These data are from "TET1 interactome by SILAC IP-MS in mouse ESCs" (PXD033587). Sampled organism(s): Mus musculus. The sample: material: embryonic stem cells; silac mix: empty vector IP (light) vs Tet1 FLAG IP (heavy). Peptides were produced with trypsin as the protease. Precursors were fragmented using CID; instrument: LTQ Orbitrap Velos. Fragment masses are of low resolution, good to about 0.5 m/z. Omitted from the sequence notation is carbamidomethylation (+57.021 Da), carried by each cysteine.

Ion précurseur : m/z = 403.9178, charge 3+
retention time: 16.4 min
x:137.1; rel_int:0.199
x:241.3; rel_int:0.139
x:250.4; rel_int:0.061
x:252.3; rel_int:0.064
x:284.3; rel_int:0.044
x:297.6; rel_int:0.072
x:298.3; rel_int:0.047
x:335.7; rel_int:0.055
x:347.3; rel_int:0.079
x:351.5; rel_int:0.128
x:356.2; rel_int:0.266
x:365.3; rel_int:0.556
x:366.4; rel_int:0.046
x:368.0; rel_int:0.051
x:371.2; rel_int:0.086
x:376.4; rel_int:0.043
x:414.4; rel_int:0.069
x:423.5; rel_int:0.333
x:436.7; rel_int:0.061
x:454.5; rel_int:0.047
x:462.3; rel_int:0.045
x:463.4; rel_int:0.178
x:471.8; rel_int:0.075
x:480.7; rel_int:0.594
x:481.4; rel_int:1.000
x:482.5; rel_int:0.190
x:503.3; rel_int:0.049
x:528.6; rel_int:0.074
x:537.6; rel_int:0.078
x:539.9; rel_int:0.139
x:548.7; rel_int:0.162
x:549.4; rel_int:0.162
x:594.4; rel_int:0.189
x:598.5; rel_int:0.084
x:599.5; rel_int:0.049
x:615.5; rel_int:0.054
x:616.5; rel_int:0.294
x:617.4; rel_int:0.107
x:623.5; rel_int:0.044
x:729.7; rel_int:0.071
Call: IK(+8.01)DDK(+8.01)LPTQK(+8.01)
Certainty: very strong
PTMs: a heavy SILAC label on K2, a heavy SILAC label on K5 and a heavy SILAC label on K10; Chemical formula: C34[13C]18H92N8[15N]6O17; Precursor error: +10.3 ppm; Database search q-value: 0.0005; Protein match: Telomere-associated protein RIF1 (Rif1, Q6PR54); Taxon: Mus musculus; Observed mass: 1208.732 Da; Residues whose order the peaks leave open: D4-K5, P7-Q9
Peak identities: y4 at 481.4, y8(2+) at 480.7, b3 or b6(2+) at 365.3, y7(2+) at 423.5, b5 at 616.5, y4 M+1 at 482.5, y5 at 594.4, b4-NH3 or y4-H2O at 463.4, y9(2+) at 548.7, y9-H2O(2+) at 539.9, b5 M+1 at 617.4, b5-H2O at 598.5, b3-H2O at 347.3, y8-H2O(2+) at 471.8, b9(2+) at 528.6, b2 at 250.4, b4-H2O at 462.3